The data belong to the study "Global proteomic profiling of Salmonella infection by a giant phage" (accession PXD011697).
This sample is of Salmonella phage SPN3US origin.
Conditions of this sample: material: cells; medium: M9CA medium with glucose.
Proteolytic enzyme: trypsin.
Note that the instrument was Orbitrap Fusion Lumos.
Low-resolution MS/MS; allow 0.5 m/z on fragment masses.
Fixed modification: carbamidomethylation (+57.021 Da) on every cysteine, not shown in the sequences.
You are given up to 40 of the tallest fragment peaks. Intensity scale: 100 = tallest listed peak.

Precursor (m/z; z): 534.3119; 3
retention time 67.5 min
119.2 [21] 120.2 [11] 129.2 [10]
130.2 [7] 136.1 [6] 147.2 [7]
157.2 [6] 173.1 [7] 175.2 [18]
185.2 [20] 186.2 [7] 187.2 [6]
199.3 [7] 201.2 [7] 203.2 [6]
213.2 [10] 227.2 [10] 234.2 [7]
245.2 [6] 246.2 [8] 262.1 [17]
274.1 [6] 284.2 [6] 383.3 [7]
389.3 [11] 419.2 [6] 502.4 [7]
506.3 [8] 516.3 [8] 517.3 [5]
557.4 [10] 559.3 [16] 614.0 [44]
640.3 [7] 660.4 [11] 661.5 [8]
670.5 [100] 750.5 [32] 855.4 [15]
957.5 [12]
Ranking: {"TCILRPSLTGILTR": 0.99}
PTMs: only the fixed ones; Theoretical neutral mass: 1599.9130 Da; Precursor error: +0.5 ppm; Matched intensity: 56%; Backbone bonds with an ion: 10 of 13; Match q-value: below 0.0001; Residues whose order the peaks leave open: P6-L8, L12-T13
Marked peaks: y1-H2O = 157.2, y1 = 175.2, a2 = 234.2, b2 = 262.1, y3 = 389.3, y4 = 502.4, y10²⁺ = 557.4, y5 = 559.3, y11²⁺ = 614.0, y6 = 660.4, y12²⁺ = 670.5, y13²⁺ = 750.5, y9 = 957.5